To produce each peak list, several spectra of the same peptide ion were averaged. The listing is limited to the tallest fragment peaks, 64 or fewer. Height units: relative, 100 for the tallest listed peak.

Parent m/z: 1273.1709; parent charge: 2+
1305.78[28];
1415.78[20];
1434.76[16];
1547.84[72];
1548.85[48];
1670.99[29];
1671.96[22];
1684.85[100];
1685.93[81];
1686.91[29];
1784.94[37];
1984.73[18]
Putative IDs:
- (itraq8)-AIC(cam)IVHNETATGVTNDISAVR (60%)
Fragment annotation: y14-H2O at 1415.78, y15 at 1547.84, y15 isotope at 1548.85, b13 at 1670.99, b13 isotope at 1671.96, y16 at 1684.85, y16 isotope at 1685.93

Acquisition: The sample originates from Arabidopsis thaliana. The technique used to fragment the peptides was CID. Expect fragment mass errors of up to 0.5 m/z.